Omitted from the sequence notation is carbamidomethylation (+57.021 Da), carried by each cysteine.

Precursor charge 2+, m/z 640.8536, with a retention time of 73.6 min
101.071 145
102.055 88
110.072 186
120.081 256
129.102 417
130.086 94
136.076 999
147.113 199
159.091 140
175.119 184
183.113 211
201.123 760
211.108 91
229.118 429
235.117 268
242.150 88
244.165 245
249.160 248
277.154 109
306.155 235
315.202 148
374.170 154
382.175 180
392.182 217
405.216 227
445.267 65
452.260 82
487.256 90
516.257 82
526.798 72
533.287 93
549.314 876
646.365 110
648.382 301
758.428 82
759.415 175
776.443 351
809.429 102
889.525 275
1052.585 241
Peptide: EVYLQVPHAPK, firm, 99%
Modifications: none
Calculated mass: 1279.6925 Da
Precursor mass error: +0.1 ppm
Explained intensity: 85%
Backbone bonds with an ion: 9 of 10
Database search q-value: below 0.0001
Protein match: Sialoadhesin (Siglec1, Q62230)
Residues: 230-240
Species: Mus musculus
Marked peaks: Imm-Y (136.076), y(5)+ (549.314), a(2)+ (201.123), b(2)+ (229.118), y(1)-H2O+ (129.102), y(7)+ (776.443), y(6)+ (648.382), y(8)+ (889.525), int. PH (235.117), int. YL-CO (249.160), y(2)+ (244.165), y(9)+ (1052.585), int. PHA (306.155), int. YLQ (405.216), b(3)+ (392.182), y(1)+ (147.113), Imm-H (110.072), y(7)-NH3+ (759.415), b(3)-H2O+ (374.170), y(3)+ (315.202), Imm-Q (101.071), int. YL (277.154), y(1)-NH3+ (130.086), b(2)-H2O+ (211.108), b(4)-H2O+ (487.256), a(1)+ (102.055), int. LQ (242.150), y(4)+ (452.260), y(9)++ (526.798), y(8)++ (445.267)

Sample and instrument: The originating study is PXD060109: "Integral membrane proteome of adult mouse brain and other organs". The biological material was derived from Mus musculus. The sample: genotype: wild type; material: spleen; extract: integral membrane fraction (carbonate-extracted); time: adult. The digesting enzyme was trypsin.